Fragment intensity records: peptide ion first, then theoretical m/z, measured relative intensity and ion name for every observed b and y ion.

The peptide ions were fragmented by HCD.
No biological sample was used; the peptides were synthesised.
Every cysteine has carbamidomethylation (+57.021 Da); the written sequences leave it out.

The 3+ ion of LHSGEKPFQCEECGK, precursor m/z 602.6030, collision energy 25
126.079[1] b2(2+),
147.113[19] y1,
204.134[27] y2,
251.150[623] b2,
338.182[58] b3,
364.165[45] y3,
375.201[6] b7(2+),
395.204[3] b4,
448.735[11] b8(2+),
455.673[4] y7(2+),
493.208[21] y4,
512.764[8] b9(2+),
524.246[14] b5,
577.734[47] y9(2+),
592.779[5] b10(2+),
622.250[18] y5,
641.781[39] y10(2+),
652.341[11] b6,
657.301[9] b11(2+),
706.303[7] y11(2+),
721.822[15] b12(2+),
734.813[120] y12(2+),
778.329[1000] y13(2+),
782.281[50] y6,
801.837[5] b13(2+),
830.348[13] b14(2+),
846.859[22] y14(2+),
896.462[3] b8,
910.339[22] y7,
1024.521[4] b9,
1057.408[10] y8,
1154.460[85] y9

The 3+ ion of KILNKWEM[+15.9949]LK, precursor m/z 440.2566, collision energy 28
147.113[832] y1,
242.186[106] b2,
260.197[180] y2,
407.232[437] y3,
425.728[212] y6(2+),
482.750[322] y7(2+),
536.275[791] y4,
539.292[1000] y8(2+),
595.834[864] y9(2+),
597.408[175] b5,
722.354[700] y5,
850.449[195] y6,
964.492[217] y7

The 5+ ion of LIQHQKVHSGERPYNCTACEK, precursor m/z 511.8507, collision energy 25
147.113[59] y1,
227.175[144] b2,
246.650[24] b4(2+),
254.115[27] y4(2+),
276.155[51] y2,
304.639[25] y5(2+),
384.654[81] y6(2+),
436.186[445] y3,
492.791[104] b8(2+),
507.223[1000] y4,
558.634[58] b14(3+),
570.244[28] y14(3+),
596.648[587] b15(3+),
608.271[256] y5,
645.965[78] y16(3+),
649.992[353] b16(3+),
683.674[122] b17(3+),
688.651[52] y17(3+),
734.337[128] y18(3+),
742.816[57] y12(2+),
768.302[39] y6,
786.333[107] y13(2+)

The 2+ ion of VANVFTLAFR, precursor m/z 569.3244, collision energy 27
171.113[176] b2,
175.119[27] y1,
285.156[413] b3,
322.187[48] y2,
377.716[6] y6(2+),
384.224[146] b4,
393.224[99] y3,
427.250[5] y7(2+),
484.272[26] y8(2+),
506.309[100] y4,
519.790[9] y9(2+),
531.293[29] b5,
607.356[352] y5,
632.340[7] b6,
745.424[5] b7,
754.425[1000] y6,
816.461[4] b8,
853.493[185] y7,
967.536[283] y8,
1038.573[89] y9

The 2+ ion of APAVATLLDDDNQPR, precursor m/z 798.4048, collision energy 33
169.097[813] b2,
175.119[36] y1,
240.134[1000] b3,
272.172[220] y2,
339.203[656] b4,
400.230[51] y3,
410.240[149] b5,
486.723[4] y8(2+),
511.287[71] b6,
514.273[443] y4,
624.372[39] b7,
629.300[253] y5,
629.307[253] y11(2+),
737.456[8] b8,
744.327[304] y6,
762.886[18] y14(2+),
859.354[398] y7,
972.438[552] y8,
1085.522[332] y9,
1186.570[537] y10,
1196.579[3] b12,
1257.607[692] y11,
1356.675[159] y12,
1427.713[139] y13,
1524.765[4] y14

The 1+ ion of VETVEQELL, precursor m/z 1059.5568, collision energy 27
229.118[267] b2,
330.166[583] b3,
502.287[321] y4,
686.336[369] b6,
815.378[1000] b7,
928.462[567] b8

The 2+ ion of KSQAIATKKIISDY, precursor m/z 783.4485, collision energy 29
182.081[406] y1,
297.108[256] y2,
384.140[249] y3,
478.798[242] b9(2+),
497.224[196] y4,
528.314[162] b5,
535.340[391] b10(2+),
591.882[976] b11(2+),
599.351[152] b6,
610.308[83] y5,
635.398[318] b12(2+),
692.912[1000] b13(2+),
700.399[100] b7,
738.403[138] y6,
828.494[404] b8,
866.498[143] y7,
956.589[136] b9,
967.546[212] y8,
1038.583[246] y9,
1069.673[297] b10,
1182.757[300] b11

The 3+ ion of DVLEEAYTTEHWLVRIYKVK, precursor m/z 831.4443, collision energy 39
147.113[683] y1,
215.103[1000] b2,
246.181[199] y2,
328.187[286] b3,
374.276[66] y3,
457.229[64] b4,
537.340[95] y4,
586.272[53] b5,
671.411[151] y10(2+),
786.456[88] y12(2+),
806.525[106] y6,
836.980[98] y13(2+),
905.593[135] y7,
918.512[100] y14(2+),
954.031[89] y15(2+),
1204.756[344] y9,
1341.815[106] y10

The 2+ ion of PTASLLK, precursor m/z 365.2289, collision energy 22
147.113[1000] y1,
260.197[912] y2,
470.261[272] b5,
583.345[835] b6

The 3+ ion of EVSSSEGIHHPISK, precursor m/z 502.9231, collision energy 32
147.113[83] y1,
222.644[20] y4(2+),
229.118[106] b2,
234.145[381] y2,
291.174[22] y5(2+),
316.150[5] b3,
347.229[42] y3,
359.703[97] y6(2+),
416.245[20] y7(2+),
444.282[496] y4,
444.756[256] y8(2+),
509.277[200] y9(2+),
552.793[704] y10(2+),
581.341[186] y5,
596.309[544] y11(2+),
639.826[1000] y12(2+),
680.828[4] b13(2+),
689.360[27] y13(2+),
718.399[206] y6,
789.362[4] b8,
831.484[26] y7,
888.505[113] y8,
1017.548[47] y9,
1104.580[34] y10,
1191.612[4] y11

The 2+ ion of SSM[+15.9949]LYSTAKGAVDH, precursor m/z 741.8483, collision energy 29
156.077[956] y1,
175.071[61] b2,
271.104[573] y2,
322.107[845] b3,
370.172[152] y3,
435.191[495] b4,
441.209[71] y4,
443.225[38] y9(2+),
498.231[441] y5,
524.757[136] y10(2+),
581.299[137] y11(2+),
598.254[141] b5,
626.326[266] y6,
654.816[308] y12(2+),
685.286[35] b6,
697.363[271] y7,
698.332[137] y13(2+),
798.410[320] y8,
857.371[30] b8,
885.442[1000] y9,
985.466[10] b9,
1042.487[19] b10,
1048.506[753] y10,
1113.525[66] b11,
1161.590[253] y11,
1212.593[88] b12,
1327.620[205] b13

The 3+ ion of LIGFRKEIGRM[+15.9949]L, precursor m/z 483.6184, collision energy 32
132.102[12] y1,
227.175[35] b2,
279.137[4] y2,
284.197[3] b3,
422.756[6] b7(2+),
431.744[2] y7(2+),
492.260[16] y4,
509.795[8] y8(2+),
583.329[23] y9(2+),
605.344[23] y5,
611.840[1000] y10(2+),
659.377[10] b11(2+),
668.382[295] y11(2+),
715.461[4] b6,
734.387[6] y6,
862.482[7] y7